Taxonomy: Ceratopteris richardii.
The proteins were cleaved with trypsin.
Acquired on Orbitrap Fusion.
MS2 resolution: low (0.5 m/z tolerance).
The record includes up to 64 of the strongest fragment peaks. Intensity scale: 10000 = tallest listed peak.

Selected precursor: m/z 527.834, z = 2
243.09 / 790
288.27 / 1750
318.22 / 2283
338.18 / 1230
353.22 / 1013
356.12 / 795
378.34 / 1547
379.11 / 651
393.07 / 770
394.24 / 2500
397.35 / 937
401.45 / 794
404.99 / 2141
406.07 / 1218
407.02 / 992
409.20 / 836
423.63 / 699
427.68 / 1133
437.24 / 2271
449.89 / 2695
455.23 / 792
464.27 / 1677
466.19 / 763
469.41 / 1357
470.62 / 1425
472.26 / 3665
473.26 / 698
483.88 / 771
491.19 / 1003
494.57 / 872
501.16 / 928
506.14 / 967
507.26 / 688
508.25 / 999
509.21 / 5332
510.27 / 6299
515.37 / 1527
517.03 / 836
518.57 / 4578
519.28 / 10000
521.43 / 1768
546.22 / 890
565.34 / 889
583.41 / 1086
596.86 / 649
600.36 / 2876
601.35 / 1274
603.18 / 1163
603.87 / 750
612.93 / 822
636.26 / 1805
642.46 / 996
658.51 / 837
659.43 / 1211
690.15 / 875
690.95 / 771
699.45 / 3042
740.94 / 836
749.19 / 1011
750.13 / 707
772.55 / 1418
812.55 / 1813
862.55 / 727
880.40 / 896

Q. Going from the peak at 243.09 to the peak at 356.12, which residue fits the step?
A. Gap 113.03: leucine or isoleucine (L/I), residue mass 113.08.

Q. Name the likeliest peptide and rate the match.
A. ELIVQALLR
Confidence: 0.99
Lower-ranked matches: none found

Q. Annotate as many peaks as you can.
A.
243.09  b2
288.27  y2
338.18  b3-H2O
356.12  b3
401.45  y3
437.24  b4-H2O
472.26  y4
473.26  y4 isotope
519.28  precursor-H2O++
565.34  b5-H2O
583.41  b5
600.36  y5
601.35  y5 isotope
699.45  y6
812.55  y7
862.55  b8-H2O